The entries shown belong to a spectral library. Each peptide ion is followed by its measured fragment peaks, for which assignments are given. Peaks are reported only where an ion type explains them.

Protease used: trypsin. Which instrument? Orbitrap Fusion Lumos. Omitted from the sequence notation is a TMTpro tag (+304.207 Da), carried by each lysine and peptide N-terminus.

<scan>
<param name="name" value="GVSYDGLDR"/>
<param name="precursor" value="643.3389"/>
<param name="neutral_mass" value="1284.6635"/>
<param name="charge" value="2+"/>
<mass>1111.555 996.527 924.438 883.447 826.427 825.366 711.405 634.327 575.274 558.250 548.337 461.302 460.250 443.223 433.309 366.128 362.235 305.214 273.119 175.118</mass>
<intensity>11.22 3.40 2.77 16.04 23.15 5.68 4.84 3.72 4.23 3.37 9.08 8.24 100.00 3.78 3.31 2.64 6.38 3.48 8.91 36.77</intensity>
<annotation>"b8" "b7" "y8" "b6" "b5" "y7" "b4" "precursor-H2O 2+" "y5" "y5-NH3" "b3" "b2" "y4" "y4-NH3" "a2" "int. SYD" "b1" "intact tag" "y2-NH3" "y1"</annotation>
</scan>
Conf.: confident

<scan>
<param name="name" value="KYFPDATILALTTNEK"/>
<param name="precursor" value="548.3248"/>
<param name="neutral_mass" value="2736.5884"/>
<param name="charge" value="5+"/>
<mass>896.499 865.012 795.456 772.950 763.945 716.409 707.404 694.403 677.376 665.886 630.367 580.363 524.327 451.322 450.793 399.260 369.261 305.214 281.679 227.175 213.086 185.128 120.080</mass>
<intensity>9.31 8.58 13.12 23.39 16.77 78.97 67.26 31.06 12.26 52.93 89.41 29.41 100.00 65.25 45.02 6.35 18.60 13.67 6.65 5.51 8.19 8.55 24.28</intensity>
<annotation>"y5" "b10 2+" "y4" "b8 2+" "b8-H2O 2+" "b7 2+" "b7-H2O 2+" "y3" "y3-NH3" "b6 2+" "b5 2+" "y2" "b3 2+" "y1" "b2 2+" "int. ATIL" "b1 2+" "intact tag" "y2-H2O 2+" "int. IL" "int. PD" "int. LA" "Imm-F"</annotation>
</scan>
Conf.: confident

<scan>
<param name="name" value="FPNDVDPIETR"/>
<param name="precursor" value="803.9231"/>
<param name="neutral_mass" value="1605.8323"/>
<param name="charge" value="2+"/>
<mass>1155.562 992.500 877.472 829.440 778.405 730.371 615.345 598.318 597.335 541.225 452.283 424.288 340.186 305.214 276.166 175.118</mass>
<intensity>18.40 19.15 2.48 8.61 7.30 1.88 100.00 4.39 2.12 4.20 28.93 11.85 2.22 5.13 13.32 3.52</intensity>
<annotation>"y10" "b6" "b5" "y7" "b4" "y6" "y5" "y5-NH3" "y5-H2O" "int. PNDVD" "b1" "a1" "int. PIE" "intact tag" "y2" "y1"</annotation>
</scan>
Conf.: confident

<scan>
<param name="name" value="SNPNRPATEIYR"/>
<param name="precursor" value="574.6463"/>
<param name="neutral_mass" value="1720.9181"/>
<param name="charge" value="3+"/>
<mass>1199.615 1102.563 988.521 849.445 692.878 681.354 657.334 636.336 608.824 600.314 580.308 568.642 562.810 506.289 451.266 437.247 399.187 392.246 338.182 321.155 175.119 158.092 136.076</mass>
<intensity>22.17 5.38 9.28 100.00 24.29 10.17 9.01 72.47 13.35 10.05 6.67 6.31 5.70 38.34 26.91 22.52 6.93 8.91 5.66 14.76 43.11 8.13 15.55</intensity>
<annotation>"y10-NH3" "y9-NH3" "y8-NH3" "y7" "b10 2+" "y5" "y11-NH3 2+" "b9 2+" "y10 2+" "y10-NH3 2+" "y4" "precursor-H2O 3+" "b8-H2O 2+" "b2" "y3" "b5 2+" "int. PATE" "b1" "y2" "y2-NH3" "y1" "y1-NH3" "Imm-Y"</annotation>
</scan>
Conf.: confident